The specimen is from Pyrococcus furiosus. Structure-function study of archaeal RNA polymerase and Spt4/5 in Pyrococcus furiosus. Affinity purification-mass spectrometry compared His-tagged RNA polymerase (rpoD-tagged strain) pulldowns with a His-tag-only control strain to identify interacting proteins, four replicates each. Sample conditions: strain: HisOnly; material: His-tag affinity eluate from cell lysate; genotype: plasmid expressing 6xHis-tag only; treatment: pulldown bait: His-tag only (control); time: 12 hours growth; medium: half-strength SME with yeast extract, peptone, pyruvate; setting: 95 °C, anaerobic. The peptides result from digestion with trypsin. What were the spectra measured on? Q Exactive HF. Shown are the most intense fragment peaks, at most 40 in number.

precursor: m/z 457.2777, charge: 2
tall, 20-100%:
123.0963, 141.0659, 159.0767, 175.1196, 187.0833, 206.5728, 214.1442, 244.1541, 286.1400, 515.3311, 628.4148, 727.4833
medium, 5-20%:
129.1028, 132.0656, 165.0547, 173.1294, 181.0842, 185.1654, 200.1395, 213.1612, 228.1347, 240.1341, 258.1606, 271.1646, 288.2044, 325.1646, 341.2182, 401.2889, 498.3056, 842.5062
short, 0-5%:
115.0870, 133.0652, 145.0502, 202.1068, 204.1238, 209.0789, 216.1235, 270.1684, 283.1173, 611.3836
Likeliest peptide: ADVLNLLR (prob. 99%)
Elemental formula: C40H72N12O12 | Calculated monoisotopic mass: 912.5393 Da | Measured neutral mass: 912.541 Da | Order not shown by the fragments: none
What each peak is:
| m/z | ion |
|---|---|
| 159.0767 | a2 |
| 175.1196 | y1 |
| 185.1654 | VL-28 internal |
| 200.1395 | LN-28 internal |
| 213.1612 | VL internal |
| 228.1347 | LN internal |
| 286.1400 | b3 |
| 288.2044 | y2 |
| 341.2182 | LNL internal |
| 401.2889 | y3 |
| 498.3056 | y4-17 |
| 515.3311 | y4 |
| 611.3836 | y5-17 |
| 628.4148 | y5 |
| 727.4833 | y6 |
| 842.5062 | y7 |